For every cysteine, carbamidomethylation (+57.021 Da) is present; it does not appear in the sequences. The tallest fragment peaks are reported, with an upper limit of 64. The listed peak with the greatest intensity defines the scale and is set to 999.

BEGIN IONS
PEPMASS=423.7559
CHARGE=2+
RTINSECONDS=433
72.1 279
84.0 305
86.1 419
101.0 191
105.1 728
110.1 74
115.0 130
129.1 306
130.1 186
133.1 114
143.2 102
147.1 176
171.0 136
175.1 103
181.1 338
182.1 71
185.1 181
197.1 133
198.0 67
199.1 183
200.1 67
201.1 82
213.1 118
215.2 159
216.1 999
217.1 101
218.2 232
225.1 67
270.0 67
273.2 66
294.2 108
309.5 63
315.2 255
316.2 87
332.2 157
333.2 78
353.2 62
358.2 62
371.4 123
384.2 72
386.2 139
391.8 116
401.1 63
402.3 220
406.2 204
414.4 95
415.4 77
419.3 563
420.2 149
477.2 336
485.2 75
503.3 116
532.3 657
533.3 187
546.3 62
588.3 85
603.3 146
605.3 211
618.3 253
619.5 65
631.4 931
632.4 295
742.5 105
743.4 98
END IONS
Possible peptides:
1) KSVLSQGK (confidence 95%)
Modifications: none
Error: +0.2 ppm
Bond coverage: 5 of 7
Source protein: Transcription factor TFIIIB component B'' homolog (BDP1, A6H8Y1)
Position in protein: 629-636
Fragment ions:
- 72.1: imm V
- 86.1: imm L/I
- 129.1: y1-H2O
- 147.1: y1
- 199.1: b2-NH3
- 216.1: b2
- 315.2: b3
- 332.2: y3
- 419.3: y4
- 420.2: y4 isotope
- 532.3: y5
- 533.3: y5 isotope
- 631.4: y6
- 632.4: y6 isotope

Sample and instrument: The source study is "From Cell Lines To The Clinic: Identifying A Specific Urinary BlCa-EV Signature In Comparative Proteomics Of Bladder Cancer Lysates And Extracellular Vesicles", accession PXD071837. Taxon: Homo sapiens. Digestion enzyme: trypsin. Precursors were fragmented using HCD; instrument: Orbitrap Eclipse. MS2 resolution: low (0.5 m/z tolerance).